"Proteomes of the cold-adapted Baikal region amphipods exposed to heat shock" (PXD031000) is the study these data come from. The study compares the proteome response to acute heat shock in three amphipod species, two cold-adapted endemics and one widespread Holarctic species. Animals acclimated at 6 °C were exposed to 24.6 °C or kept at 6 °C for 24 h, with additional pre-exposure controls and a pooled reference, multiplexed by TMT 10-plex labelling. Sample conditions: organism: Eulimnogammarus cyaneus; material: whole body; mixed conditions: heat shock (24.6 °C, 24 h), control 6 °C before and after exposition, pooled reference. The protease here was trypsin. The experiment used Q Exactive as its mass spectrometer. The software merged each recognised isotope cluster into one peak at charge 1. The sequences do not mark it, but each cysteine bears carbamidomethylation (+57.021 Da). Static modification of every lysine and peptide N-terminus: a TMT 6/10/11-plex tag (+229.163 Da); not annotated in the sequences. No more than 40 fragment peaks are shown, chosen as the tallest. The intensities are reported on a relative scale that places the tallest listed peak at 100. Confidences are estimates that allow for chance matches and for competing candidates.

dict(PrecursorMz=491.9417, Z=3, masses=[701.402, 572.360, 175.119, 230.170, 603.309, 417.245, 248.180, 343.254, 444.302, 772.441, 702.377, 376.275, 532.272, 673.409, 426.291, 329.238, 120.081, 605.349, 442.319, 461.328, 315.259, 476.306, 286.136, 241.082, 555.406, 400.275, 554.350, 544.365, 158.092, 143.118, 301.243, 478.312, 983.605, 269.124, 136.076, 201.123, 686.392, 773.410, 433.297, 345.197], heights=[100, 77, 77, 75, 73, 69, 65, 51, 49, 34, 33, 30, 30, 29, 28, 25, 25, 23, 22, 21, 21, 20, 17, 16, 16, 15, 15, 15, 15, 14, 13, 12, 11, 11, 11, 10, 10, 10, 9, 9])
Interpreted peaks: y1 at 175.119 | y3 at 417.245 | y4 at 532.272 | y5 at 603.309 | y6 at 702.377 | y7 at 773.410 | b1 at 343.254 | b2 at 444.302 | b3 at 572.360 | b4 at 701.402 | b5 at 772.441 | y1-NH3 at 158.092 | b2-H2O at 426.291 | b3-H2O at 554.350 | a1 at 315.259 | a3 at 544.365 | a4 at 673.409 | cleaved tag at 230.170
Best match: LTQEAVADLER (secure, 99%)
Molecular formula: C60[13C]4H109N16[15N]O22
Calculated monoisotopic mass: 1472.8038 Da
Precursor error: -0.3 ppm
Bonds covered: 9 of 10
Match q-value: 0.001
Measured neutral mass: 1472.803 Da
Residues whose order the peaks leave open: L9-E10